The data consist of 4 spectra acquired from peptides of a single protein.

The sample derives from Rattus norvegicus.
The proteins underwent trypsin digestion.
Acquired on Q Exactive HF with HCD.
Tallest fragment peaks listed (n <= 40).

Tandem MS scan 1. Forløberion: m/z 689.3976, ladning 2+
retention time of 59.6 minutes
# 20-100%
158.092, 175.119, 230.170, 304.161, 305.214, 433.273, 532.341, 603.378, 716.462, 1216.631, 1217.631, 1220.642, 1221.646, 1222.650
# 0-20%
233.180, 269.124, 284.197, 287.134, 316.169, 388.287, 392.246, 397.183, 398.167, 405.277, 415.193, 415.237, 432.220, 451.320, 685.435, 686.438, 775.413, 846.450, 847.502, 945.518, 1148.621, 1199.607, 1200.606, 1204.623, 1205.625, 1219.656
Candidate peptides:
1. (+304.21)-QVALMVQER 0.99
Peaks accounted for: [(158.092, "y1-NH3"), (175.119, "y1"), (284.197, "int. VAL"), (287.134, "y2-NH3"), (304.161, "y2"), (305.214, "tag ion"), (316.169, "int. ALM"), (405.277, "a1"), (415.193, "y3-NH3"), (415.237, "int. VALM"), (432.220, "y3"), (433.273, "b1"), (532.341, "b2"), (603.378, "b3"), (716.462, "b4"), (775.413, "y6"), (846.450, "y7"), (847.502, "b5"), (945.518, "y8")]

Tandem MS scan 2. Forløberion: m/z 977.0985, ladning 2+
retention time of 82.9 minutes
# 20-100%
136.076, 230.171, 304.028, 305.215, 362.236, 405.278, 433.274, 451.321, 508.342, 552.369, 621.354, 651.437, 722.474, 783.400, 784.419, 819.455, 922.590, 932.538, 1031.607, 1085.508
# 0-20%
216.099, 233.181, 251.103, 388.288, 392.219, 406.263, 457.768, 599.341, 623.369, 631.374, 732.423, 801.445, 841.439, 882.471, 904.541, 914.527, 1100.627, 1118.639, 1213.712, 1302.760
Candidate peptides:
1. (+304.21)-GAPTTSLVSIAVTK(+304.21) 0.99
Peaks accounted for: [(305.215, "tag ion"), (362.236, "b1"), (405.278, "a2"), (433.274, "b2"), (451.321, "y1"), (552.369, "y2"), (599.341, "int. PTTSLV"), (631.374, "b4"), (651.437, "y3"), (722.474, "y4"), (732.423, "b5"), (801.445, "b6-H2O"), (819.455, "b6"), (904.541, "a7"), (914.527, "b7-H2O"), (922.590, "y6"), (932.538, "b7"), (1031.607, "b8"), (1100.627, "b9-H2O"), (1118.639, "b9"), (1213.712, "b10-H2O"), (1302.760, "b11")]

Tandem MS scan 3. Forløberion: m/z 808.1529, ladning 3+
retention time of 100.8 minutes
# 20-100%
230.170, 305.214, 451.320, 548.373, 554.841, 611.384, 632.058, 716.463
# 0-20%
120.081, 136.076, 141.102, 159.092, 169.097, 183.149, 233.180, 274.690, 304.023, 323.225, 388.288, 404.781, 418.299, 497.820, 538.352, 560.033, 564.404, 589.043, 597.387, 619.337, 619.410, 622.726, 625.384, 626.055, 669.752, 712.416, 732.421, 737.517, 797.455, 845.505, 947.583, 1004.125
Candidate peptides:
1. (+304.21)-K(+304.21)AWNIWADIPAPK(+304.21) 0.99
Peaks accounted for: [(141.102, "int. PA-CO"), (159.092, "imm. W"), (169.097, "int. PA"), (274.690, "y2 2+"), (305.214, "tag ion"), (404.781, "b2 2+"), (451.320, "y1"), (497.820, "b3 2+"), (548.373, "y2"), (554.841, "b4 2+"), (611.384, "b5 2+"), (619.410, "y3"), (716.463, "y4"), (737.517, "b1"), (797.455, "b8 2+")]

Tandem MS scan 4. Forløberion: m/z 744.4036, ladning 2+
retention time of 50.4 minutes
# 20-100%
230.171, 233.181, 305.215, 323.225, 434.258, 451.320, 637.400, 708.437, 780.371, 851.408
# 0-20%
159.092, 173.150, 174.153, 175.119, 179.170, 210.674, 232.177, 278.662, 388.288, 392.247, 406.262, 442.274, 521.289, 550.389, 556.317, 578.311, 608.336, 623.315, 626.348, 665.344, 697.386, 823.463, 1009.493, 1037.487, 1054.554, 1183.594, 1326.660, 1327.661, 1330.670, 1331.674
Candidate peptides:
1. (+304.21)-ESGSDAWK(+304.21) 0.99
Peaks accounted for: [(159.092, "imm. W"), (305.215, "tag ion"), (406.262, "a1"), (434.258, "b1"), (451.320, "y1"), (521.289, "b2"), (578.311, "b3"), (637.400, "y2"), (665.344, "b4"), (708.437, "y3"), (780.371, "b5"), (823.463, "y4"), (851.408, "b6"), (1009.493, "a7"), (1037.487, "b7"), (1054.554, "y7")]

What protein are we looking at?
Alpha-aminoadipic semialdehyde dehydrogenase (Aldh7a1, Q64057).

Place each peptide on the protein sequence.
KAWNIWADIPAPK (97-109), GAPTTSLVSIAVTK (219-232), QVALMVQER (281-289), ESGSDAWK (507-514).

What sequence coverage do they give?
They cover 44 of 539 residues (8%).